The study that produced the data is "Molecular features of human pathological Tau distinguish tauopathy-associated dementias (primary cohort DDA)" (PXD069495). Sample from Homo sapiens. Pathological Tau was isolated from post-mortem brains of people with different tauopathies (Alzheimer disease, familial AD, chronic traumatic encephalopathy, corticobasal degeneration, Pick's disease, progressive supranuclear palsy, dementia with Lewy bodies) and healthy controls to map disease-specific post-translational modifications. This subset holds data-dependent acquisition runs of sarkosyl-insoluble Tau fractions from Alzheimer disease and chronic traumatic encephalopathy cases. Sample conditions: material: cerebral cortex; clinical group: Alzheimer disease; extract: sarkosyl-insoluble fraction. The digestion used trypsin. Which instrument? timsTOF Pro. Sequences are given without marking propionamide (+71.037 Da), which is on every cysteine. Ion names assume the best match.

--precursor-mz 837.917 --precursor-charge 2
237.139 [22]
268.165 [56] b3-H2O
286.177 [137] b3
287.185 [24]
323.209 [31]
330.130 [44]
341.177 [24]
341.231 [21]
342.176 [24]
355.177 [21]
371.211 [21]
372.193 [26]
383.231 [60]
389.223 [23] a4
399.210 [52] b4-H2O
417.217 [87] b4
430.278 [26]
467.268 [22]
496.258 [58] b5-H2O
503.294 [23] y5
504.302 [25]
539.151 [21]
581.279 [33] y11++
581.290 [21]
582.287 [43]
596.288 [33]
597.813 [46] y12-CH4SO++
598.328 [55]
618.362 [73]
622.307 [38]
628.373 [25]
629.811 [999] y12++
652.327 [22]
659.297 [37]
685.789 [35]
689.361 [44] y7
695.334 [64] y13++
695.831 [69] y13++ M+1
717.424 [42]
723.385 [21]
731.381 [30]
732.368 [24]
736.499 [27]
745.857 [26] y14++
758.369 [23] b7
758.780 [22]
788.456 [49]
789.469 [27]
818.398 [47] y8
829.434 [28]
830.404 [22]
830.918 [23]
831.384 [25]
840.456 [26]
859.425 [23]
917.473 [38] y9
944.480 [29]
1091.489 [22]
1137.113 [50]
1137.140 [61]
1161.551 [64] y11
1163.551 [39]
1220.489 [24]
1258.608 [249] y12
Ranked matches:
1. LATMPPM(ox)VEGEGLASR (99%)
Mods: oxidation on M7
Molecular formula: C70H119N19O24S2
Share of listed intensity explained: 60%
Bond coverage: 8 of 15
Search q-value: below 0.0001
Protein match: Ankyrin-2 (ANK2, Q01484)
Species: Homo sapiens
Precursor neutral mass: 1673.819 Da